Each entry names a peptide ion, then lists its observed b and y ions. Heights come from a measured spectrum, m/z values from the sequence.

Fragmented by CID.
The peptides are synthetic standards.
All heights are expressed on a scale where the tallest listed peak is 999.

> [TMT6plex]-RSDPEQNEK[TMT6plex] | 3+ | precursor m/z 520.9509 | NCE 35
<pre>
294.669, 999 "b3 2+"
973.515, 310 "y6"
487.261, 90 "y6 2+"
588.330, 90 "b3"
505.318, 80 "y2"
376.276, 60 "y1"
193.639, 50 "b1 2+"
471.746, 50 "b6 2+"
619.361, 50 "y3"
407.716, 40 "b5 2+"
593.289, 30 "b8 2+"
237.155, 20 "b2 2+"
386.271, 20 "b1"
473.303, 20 "b2"
747.420, 20 "y4"
438.735, 10 "y5 2+"
528.767, 10 "b7 2+"
</pre>

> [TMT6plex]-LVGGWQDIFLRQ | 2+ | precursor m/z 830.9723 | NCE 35
<pre>
985.530, 999 "b7"
676.414, 849 "y5"
757.938, 759 "b11 2+"
1219.622, 450 "y10"
1318.690, 370 "y11"
343.254, 250 "b1"
442.323, 180 "b2"
1098.615, 170 "b8"
563.330, 110 "y4"
742.445, 110 "b5"
870.503, 100 "b6"
1245.683, 100 "b9"
556.366, 90 "b4"
791.441, 90 "y6"
499.344, 80 "b3"
919.500, 80 "y7"
1162.600, 80 "y9"
1358.767, 80 "b10"
1105.579, 50 "y8"
416.262, 40 "y3"
659.849, 40 "y11 2+"
303.178, 10 "y2"
</pre>

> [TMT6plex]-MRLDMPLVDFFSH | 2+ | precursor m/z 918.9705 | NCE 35
<pre>
745.423, 999 "b4"
650.851, 969 "b9 2+"
1300.695, 769 "b9"
841.436, 629 "b12 2+"
797.920, 579 "b11 2+"
724.386, 529 "b10 2+"
1092.518, 490 "y9"
876.463, 360 "b5"
1185.669, 350 "b8"
537.246, 270 "y4"
1594.832, 230 "b11"
652.273, 220 "y5"
1681.864, 220 "b12"
961.478, 200 "y8"
1086.600, 140 "b7"
1447.764, 140 "b10"
751.341, 100 "y6"
593.338, 90 "b8 2+"
390.177, 70 "y3"
543.804, 70 "b7 2+"
738.869, 70 "y12 2+"
517.312, 60 "b2"
864.425, 50 "y7"
630.396, 40 "b3"
376.174, 20 "y6 2+"
481.243, 20 "y8 2+"
487.262, 20 "b6 2+"
546.763, 20 "y9 2+"
604.276, 20 "y10 2+"
660.818, 20 "y11 2+"
1207.545, 20 "y10"
1320.629, 20 "y11"
1476.730, 20 "y12"
973.516, 10 "b6"
</pre>

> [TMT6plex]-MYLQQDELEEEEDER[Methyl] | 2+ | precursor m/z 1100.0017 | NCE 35
<pre>
1008.502, 999 "b6"
1881.826, 649 "b13"
1191.501, 629 "y9"
765.417, 350 "b4"
1379.671, 350 "b9"
524.274, 340 "b2"
1137.545, 340 "b7"
637.358, 290 "b3"
1062.459, 270 "y8"
1250.629, 250 "b8"
1306.528, 250 "y10"
820.332, 230 "y6"
893.475, 230 "b5"
1508.714, 230 "b10"
1675.729, 210 "y13"
1838.793, 210 "y14"
1434.587, 170 "y11"
318.177, 150 "y2"
361.211, 150 "b1"
949.375, 150 "y7"
1637.757, 150 "b11"
1562.645, 140 "y12"
691.289, 130 "y5"
1766.799, 100 "b12"
562.247, 70 "y4"
433.204, 50 "y3"
838.368, 50 "y13 2+"
919.900, 20 "y14 2+"
781.826, 10 "y12 2+"
</pre>

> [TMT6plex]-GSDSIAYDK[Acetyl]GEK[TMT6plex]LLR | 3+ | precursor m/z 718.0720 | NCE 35
<pre>
557.861, 999 "y7 2+"
832.483, 569 "y12 2+"
1038.494, 539 "b8"
696.906, 410 "y9 2+"
989.549, 410 "b14 2+"
489.251, 380 "b3"
689.367, 240 "b5"
933.006, 230 "b13 2+"
697.836, 210 "b11 2+"
379.776, 140 "y4 2+"
760.404, 140 "b6"
876.464, 140 "b12 2+"
732.425, 90 "y10 2+"
889.996, 90 "y13 2+"
576.283, 80 "b4"
923.467, 80 "b7"
472.808, 70 "y6 2+"
944.609, 70 "y6"
604.803, 50 "b9 2+"
615.374, 50 "y8 2+"
788.967, 50 "y11 2+"
444.297, 40 "y5 2+"
633.314, 40 "b10 2+"
887.588, 40 "y5"
1114.715, 40 "y7"
1394.664, 40 "b11"
287.192, 30 "b1"
288.203, 30 "y2"
401.287, 30 "y3"
758.545, 30 "y4"
374.224, 20 "b2"
1208.600, 20 "b9"
1229.741, 20 "y8"
1392.805, 10 "y9"
1463.842, 10 "y10"
</pre>

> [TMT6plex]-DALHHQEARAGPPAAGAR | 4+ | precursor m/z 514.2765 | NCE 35
<pre>
463.576, 999 "y14 3+"
626.331, 679 "y13 2+"
666.377, 410 "b4"
694.861, 220 "y14 2+"
627.329, 210 "b17 3+"
562.302, 190 "y12 2+"
497.781, 180 "y11 2+"
529.318, 170 "b3"
466.251, 110 "b6 2+"
530.772, 90 "b7 2+"
603.650, 90 "b16 3+"
542.305, 80 "y6"
402.222, 70 "b5 2+"
570.636, 60 "y17 3+"
696.379, 60 "y8"
320.182, 50 "y7 2+"
416.234, 50 "b2"
472.583, 50 "b11 3+"
504.934, 50 "b12 3+"
560.964, 50 "b14 3+"
639.357, 50 "y7"
345.197, 40 "b1"
445.252, 30 "y5"
584.643, 30 "b15 3+"
708.371, 30 "b11 2+"
333.692, 20 "b4 2+"
374.215, 20 "y4"
429.897, 20 "b9 3+"
537.285, 20 "b13 3+"
767.416, 20 "y9"
175.119, 10 "y1"
453.576, 10 "b10 3+"
763.390, 10 "y15 2+"
803.436, 10 "b5"
</pre>

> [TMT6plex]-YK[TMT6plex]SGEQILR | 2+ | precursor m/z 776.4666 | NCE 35
<pre>
632.869, 999 "b7 2+"
576.327, 942 "b6 2+"
689.411, 885 "b8 2+"
529.346, 590 "y4"
1023.588, 556 "b5"
1377.814, 454 "b8"
802.442, 261 "y7"
750.491, 250 "b2"
512.297, 227 "b5 2+"
1159.700, 227 "y8"
1264.730, 227 "b7"
715.410, 170 "y6"
1151.646, 170 "b6"
393.234, 68 "b1"
580.353, 68 "y8 2+"
837.523, 68 "b3"
894.545, 68 "b4"
658.388, 57 "y5"
288.203, 34 "y2"
401.287, 34 "y3"
329.698, 11 "y5 2+"
401.725, 11 "y7 2+"
</pre>

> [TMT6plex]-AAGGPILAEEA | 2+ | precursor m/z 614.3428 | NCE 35
<pre>
583.340, 999 "b5"
809.508, 756 "b7"
880.545, 573 "b8"
696.424, 500 "b6"
1009.588, 378 "b9"
532.261, 292 "y5"
419.177, 158 "y4"
301.207, 122 "b1"
348.140, 110 "y3"
372.244, 98 "b2"
486.287, 85 "b4"
742.398, 85 "y7"
219.098, 73 "y2"
799.420, 73 "y8"
429.266, 61 "b3"
856.441, 49 "y9"
927.478, 49 "y10"
645.345, 12 "y6"
</pre>

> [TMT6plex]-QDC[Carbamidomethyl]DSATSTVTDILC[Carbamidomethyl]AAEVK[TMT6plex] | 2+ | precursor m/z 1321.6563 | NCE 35
<pre>
748.313, 999 "b4"
1132.660, 679 "y8"
1510.653, 659 "b12"
906.382, 649 "b6"
1019.576, 470 "y7"
1085.532, 460 "y18 2+"
1294.578, 380 "b10"
675.424, 310 "y4"
1007.430, 310 "b7"
1348.734, 310 "y10"
1894.999, 310 "y16"
1247.687, 290 "y9"
1896.852, 290 "b15"
604.387, 270 "y3"
1736.821, 270 "b14"
473.256, 250 "b2"
475.344, 240 "y2"
835.345, 200 "b5"
746.461, 190 "y5"
1195.510, 190 "b9"
1623.737, 190 "b13"
1635.882, 190 "y13"
376.276, 160 "y1"
1447.803, 160 "y11"
1395.626, 150 "b11"
1548.850, 140 "y12"
1094.462, 110 "b8"
1807.967, 80 "y15"
904.487, 60 "y15 2+"
948.003, 60 "y16 2+"
1005.517, 60 "y17 2+"
1967.889, 60 "b16"
633.286, 50 "b3"
818.445, 50 "y13 2+"
1143.046, 30 "y19 2+"
724.405, 10 "y11 2+"
</pre>

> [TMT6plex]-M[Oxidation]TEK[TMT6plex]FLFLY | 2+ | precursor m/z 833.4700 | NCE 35
<pre>
686.391, 999 "b7 2+"
742.933, 829 "b8 2+"
612.857, 400 "b6 2+"
607.296, 120 "b3"
702.386, 110 "y5"
1059.644, 100 "y6"
556.315, 90 "b5 2+"
1289.734, 70 "y8"
482.781, 40 "b4 2+"
1188.687, 40 "y7"
1224.706, 30 "b6"
377.206, 20 "b1"
442.234, 10 "y3"
555.318, 10 "y4"
964.554, 10 "b4"
1111.622, 10 "b5"
</pre>

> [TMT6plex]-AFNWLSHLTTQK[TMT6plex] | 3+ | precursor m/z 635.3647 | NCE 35
<pre>
706.430, 999 "y4"
543.290, 707 "b7 2+"
599.832, 609 "b8 2+"
605.382, 463 "y3"
376.276, 414 "y1"
819.514, 390 "y5"
948.514, 341 "b6"
504.334, 268 "y2"
650.356, 268 "b9 2+"
861.482, 268 "b5"
764.909, 244 "b11 2+"
578.848, 219 "y8 2+"
478.790, 171 "y6 2+"
748.398, 146 "b4"
522.306, 97 "y7 2+"
562.319, 97 "b3"
700.880, 97 "b10 2+"
671.888, 49 "y9 2+"
802.443, 49 "y11 2+"
956.573, 49 "y6"
1043.605, 49 "y7"
1085.573, 49 "b7"
448.276, 24 "b2"
728.909, 24 "y10 2+"
</pre>

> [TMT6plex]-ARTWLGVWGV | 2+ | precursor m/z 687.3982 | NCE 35
<pre>
628.859, 999 "b9 2+"
600.348, 799 "b8 2+"
1013.609, 420 "b7"
630.361, 260 "y6"
507.308, 240 "b7 2+"
457.308, 90 "b2"
361.187, 80 "y3"
857.519, 80 "b5"
914.541, 80 "b6"
429.263, 60 "b5 2+"
558.356, 40 "b3"
744.435, 40 "b4"
1199.689, 40 "b8"
517.277, 20 "y5"
537.298, 20 "y9 2+"
816.440, 20 "y7"
1073.589, 20 "y9"
301.207, 10 "b1"
917.488, 10 "y8"
1256.710, 10 "b9"
</pre>

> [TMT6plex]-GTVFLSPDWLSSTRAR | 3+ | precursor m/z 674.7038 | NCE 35
<pre>
488.770, 999 "y8 2+"
1046.572, 300 "b8"
834.492, 170 "b6"
747.460, 130 "b5"
634.376, 100 "b4"
594.810, 90 "y10 2+"
888.978, 80 "b14 2+"
487.308, 60 "b3"
768.402, 60 "y13 2+"
638.326, 50 "y11 2+"
924.496, 50 "b15 2+"
817.936, 30 "y14 2+"
287.192, 20 "b1"
388.239, 20 "b2"
503.305, 20 "y4"
590.337, 20 "y5"
694.868, 20 "y12 2+"
790.453, 20 "y7"
868.460, 20 "y15 2+"
976.532, 20 "y8"
246.156, 10 "y2"
339.188, 10 "y6 2+"
395.730, 10 "y7 2+"
1188.612, 10 "y10"
1232.651, 10 "b9"
</pre>

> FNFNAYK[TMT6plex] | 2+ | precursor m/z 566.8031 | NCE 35
<pre>
539.339, 999 "y2"
376.276, 519 "y1"
594.267, 350 "b5"
724.419, 310 "y4"
610.376, 260 "y3"
871.488, 210 "y5"
262.119, 200 "b2"
523.230, 150 "b4"
757.330, 130 "b6"
409.187, 90 "b3"
436.247, 80 "y5 2+"
493.269, 30 "y6 2+"
</pre>